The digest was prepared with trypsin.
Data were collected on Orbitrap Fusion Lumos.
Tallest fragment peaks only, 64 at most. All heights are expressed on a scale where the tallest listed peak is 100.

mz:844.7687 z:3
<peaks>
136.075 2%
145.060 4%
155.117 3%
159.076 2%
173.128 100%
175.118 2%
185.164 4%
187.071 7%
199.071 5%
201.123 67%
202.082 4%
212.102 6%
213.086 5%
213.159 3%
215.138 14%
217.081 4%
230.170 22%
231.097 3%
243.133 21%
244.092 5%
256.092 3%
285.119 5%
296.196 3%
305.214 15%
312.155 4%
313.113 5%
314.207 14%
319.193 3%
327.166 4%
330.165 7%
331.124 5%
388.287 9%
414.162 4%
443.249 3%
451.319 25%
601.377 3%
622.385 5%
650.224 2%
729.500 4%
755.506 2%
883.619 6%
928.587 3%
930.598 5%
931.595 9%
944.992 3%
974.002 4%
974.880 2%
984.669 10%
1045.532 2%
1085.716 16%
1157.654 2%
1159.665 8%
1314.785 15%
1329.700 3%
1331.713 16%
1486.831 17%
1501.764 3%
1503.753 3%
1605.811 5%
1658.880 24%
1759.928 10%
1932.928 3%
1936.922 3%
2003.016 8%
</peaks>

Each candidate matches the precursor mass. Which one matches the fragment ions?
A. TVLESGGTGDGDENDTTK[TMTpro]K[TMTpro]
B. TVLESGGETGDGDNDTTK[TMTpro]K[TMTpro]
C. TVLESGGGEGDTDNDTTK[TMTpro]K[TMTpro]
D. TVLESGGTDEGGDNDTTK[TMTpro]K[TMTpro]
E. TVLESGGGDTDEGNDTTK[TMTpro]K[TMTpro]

TVLESGGETGDGDNDTTK[TMTpro]K[TMTpro], option B.

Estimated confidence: 99%
Interpreted peaks: 173.128 a_2 | 201.123 b_2 | 451.319 y_1 | 1658.880 y_10 | 243.133 int LE | 1486.831 y_8 | 1085.716 y_4 | 305.214 intact tag | 1314.785 y_6 | 215.138 int LE-CO | 314.207 b_3 | 984.669 y_3 | 1759.928 y_11 | 2003.016 y_14 | 187.071 int GE | 330.165 int LES | 883.619 y_2 | 199.071 int ES-H2O | 313.113 int NDT-H2O | 213.086 int ET-H2O | 244.092 int GGE | 331.124 int NDT | 202.082 int SGG | 185.164 int VL-CO | 145.060 int SG | 312.155 int LES-H2O | 217.081 int ES | 944.992 y_12²⁺ | 443.249 b_4 | 296.196 b_3-H2O | 213.159 int VL | 231.097 int ET | 1045.532 y_15²⁺ | 159.076 int TG